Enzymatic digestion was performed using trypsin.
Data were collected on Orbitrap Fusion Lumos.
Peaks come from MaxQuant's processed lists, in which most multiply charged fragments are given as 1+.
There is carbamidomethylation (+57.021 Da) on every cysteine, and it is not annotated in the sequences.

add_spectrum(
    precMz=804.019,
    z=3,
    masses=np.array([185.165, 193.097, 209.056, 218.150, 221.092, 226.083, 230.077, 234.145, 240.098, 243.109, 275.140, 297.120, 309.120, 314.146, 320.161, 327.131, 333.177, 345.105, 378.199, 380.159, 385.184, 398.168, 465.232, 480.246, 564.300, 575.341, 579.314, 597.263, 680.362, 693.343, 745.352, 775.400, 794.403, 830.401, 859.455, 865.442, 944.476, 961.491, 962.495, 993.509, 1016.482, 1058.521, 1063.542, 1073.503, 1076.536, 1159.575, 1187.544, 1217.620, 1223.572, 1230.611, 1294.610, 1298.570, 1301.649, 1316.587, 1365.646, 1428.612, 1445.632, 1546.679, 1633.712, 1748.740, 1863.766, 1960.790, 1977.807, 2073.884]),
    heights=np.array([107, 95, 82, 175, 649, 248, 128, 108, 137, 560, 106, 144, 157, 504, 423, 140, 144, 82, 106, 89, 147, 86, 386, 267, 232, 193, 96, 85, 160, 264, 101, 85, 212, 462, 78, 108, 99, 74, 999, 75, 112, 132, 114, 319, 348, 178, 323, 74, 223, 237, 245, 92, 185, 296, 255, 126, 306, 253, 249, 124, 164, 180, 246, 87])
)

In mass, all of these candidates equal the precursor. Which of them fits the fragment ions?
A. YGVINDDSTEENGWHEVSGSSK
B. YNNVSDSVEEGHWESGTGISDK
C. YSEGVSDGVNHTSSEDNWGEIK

YGVINDDSTEENGWHEVSGSSK, labeled A. Tally of matched b and y ions: 18 for A, 0 for B and 0 for C.

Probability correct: 99%
Identified fragments:
- 193.097: a2
- 221.092: b2
- 230.077: internal ND
- 234.145: y2
- 320.161: b3
- 345.105: internal NDD
- 378.199: y4
- 465.232: y5
- 564.300: y6
- 693.343: y7
- 830.401: y8
- 1016.482: y9
- 1073.503: y10
- 1187.544: y11
- 1298.570: y12-H2O
- 1316.587: y12
- 1428.612: y13-NH3
- 1445.632: y13
- 1546.679: y14
- 1633.712: y15
- 1748.740: y16
- 1863.766: y17
- 1960.790: y18-NH3
- 1977.807: y18
- 2073.884: y19-NH3